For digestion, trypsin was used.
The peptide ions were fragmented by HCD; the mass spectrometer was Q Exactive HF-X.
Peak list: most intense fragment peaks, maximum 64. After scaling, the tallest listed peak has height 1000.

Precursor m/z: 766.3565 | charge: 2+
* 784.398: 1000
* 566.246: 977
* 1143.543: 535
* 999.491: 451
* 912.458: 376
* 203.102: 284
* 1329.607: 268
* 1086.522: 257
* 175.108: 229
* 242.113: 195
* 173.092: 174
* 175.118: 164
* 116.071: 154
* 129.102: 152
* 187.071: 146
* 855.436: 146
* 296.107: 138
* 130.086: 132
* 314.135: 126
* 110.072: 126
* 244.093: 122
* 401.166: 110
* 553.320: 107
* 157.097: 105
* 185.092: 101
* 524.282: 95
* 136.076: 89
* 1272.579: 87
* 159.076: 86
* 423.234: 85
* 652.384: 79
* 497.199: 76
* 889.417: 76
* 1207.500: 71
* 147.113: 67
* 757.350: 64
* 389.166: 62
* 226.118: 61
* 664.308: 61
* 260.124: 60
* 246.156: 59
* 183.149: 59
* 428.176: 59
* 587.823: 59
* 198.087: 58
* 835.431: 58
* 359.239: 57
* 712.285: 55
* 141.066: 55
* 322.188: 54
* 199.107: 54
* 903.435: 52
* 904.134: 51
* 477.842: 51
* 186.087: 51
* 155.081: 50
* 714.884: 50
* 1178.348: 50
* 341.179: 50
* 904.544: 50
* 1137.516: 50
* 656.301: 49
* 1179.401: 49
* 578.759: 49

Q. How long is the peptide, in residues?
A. 15 residues in total.

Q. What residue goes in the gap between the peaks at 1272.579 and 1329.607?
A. Difference 57.028, in line with glycine (G) (residue mass 57.021).

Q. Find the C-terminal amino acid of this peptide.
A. R = arginine.

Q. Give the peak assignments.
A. y1 +R (175.118), y2 +F (322.188), y3 +T (423.234), y4 +T (524.282), y6 +PY (784.398), y7 +A (855.436), y8 +G (912.458), y9 +S (999.491), y10 +S (1086.522), y11 +G (1143.543), y12 +E (1272.579), y13 +G (1329.607), b2 +TT (203.102), b3 +G (260.124), b4 +E (389.166), y13-H2O 2+ (656.301), b2-H2O (185.092), b3-H2O (242.113), b5-H2O (428.176), a2 (175.108), prec-H2O 2+ (757.350), int. TG-H2O (141.066), int. TG (159.076), int. GE (187.071), int. GAP (226.118), int. GEG (244.093), Y immonium (136.076)

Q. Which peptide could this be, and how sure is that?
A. TTGEGSSGAPYTTFR [0.99]

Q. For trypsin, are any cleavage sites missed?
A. No.

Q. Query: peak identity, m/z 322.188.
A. That peak, m/z 322.188, is y2: the last 2 residues (FR), charge 1+.

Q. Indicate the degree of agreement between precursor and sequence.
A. Compared with the calculated m/z (766.3548), the error amounts to +2.2 ppm.